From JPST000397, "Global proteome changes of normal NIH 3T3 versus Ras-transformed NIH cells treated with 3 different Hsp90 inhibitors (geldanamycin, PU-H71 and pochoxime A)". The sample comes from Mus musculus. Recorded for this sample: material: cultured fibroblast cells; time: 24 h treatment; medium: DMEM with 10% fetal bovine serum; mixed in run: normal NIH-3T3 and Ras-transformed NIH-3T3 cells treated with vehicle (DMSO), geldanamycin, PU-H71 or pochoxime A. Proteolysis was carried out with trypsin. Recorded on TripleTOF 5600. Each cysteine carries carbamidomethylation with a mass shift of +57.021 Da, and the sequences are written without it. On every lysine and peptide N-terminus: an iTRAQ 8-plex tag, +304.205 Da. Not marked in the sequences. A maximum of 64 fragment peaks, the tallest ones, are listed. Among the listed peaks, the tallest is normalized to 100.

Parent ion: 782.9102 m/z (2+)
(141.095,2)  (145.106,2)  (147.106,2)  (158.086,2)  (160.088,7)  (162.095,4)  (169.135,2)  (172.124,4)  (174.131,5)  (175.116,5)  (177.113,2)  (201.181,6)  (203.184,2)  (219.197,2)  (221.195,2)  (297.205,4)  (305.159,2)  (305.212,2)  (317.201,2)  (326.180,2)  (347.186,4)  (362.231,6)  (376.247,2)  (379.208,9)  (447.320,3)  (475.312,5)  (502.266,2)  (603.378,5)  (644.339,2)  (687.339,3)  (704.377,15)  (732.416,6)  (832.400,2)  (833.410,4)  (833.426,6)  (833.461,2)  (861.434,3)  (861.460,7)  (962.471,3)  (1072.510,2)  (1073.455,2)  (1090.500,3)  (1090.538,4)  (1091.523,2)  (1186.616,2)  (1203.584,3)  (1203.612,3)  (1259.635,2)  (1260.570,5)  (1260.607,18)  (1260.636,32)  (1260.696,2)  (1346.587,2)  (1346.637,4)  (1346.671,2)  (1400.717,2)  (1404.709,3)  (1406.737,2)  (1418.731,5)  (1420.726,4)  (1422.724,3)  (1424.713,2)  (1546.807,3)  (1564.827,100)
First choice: GLQEEPVEGFR
Certainty: 0.99
Molecular formula: C62[13C]7H109N18[15N]O22 | Calculated mass: 1563.8200 Da | Mass error: -9.0 ppm | Intensity explained: 52% | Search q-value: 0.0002
Labelled peaks: 1564.827 [p], 704.377 [y6], 379.208 [y3], 861.460 [b5], 362.231 [b1], 732.416 [b4], 175.116 [y1], 475.312 [b2], 603.378 [b3], 833.410 [y7], 962.471 [y8], 1203.612 [y10], 447.320 [a2], 687.339 [y6-NH3], 1090.500 [y9], 305.212 [intact tag], 1072.510 [y9-H2O], 305.159 [y2-NH3], 833.461 [a5], 1186.616 [b8]